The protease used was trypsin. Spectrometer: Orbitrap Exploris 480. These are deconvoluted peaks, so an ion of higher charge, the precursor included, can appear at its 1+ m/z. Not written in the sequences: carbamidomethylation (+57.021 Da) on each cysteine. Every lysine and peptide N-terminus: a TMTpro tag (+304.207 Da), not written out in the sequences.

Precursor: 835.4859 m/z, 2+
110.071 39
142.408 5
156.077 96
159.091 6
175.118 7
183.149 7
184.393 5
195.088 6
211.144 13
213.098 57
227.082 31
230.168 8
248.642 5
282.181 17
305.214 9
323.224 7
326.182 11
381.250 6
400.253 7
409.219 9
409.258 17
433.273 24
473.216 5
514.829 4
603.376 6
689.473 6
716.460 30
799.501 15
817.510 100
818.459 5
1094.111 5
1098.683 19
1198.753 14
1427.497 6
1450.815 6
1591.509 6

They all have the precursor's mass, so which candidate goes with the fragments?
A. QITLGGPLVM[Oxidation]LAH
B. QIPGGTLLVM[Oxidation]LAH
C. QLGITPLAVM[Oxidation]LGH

The answer is QLGITPLAVM[Oxidation]LGH, option C. Ion matches (b and y): 3 for A, 2 for B and 9 for C.

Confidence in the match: 0.99
Fragment assignments:
- H immonium, 110.071
- y1, 156.077
- int. PL-CO, 183.149
- y2-H2O, 195.088
- int. PL, 211.144
- y2, 213.098
- int. PLA, 282.181
- cleaved tag, 305.214
- y3, 326.182
- int. PLAV, 381.250
- y4-CH4SO, 409.219
- b1, 433.273
- y4, 473.216
- b3, 603.376
- b4, 716.460
- b5-H2O, 799.501
- b5, 817.510
- b8, 1098.683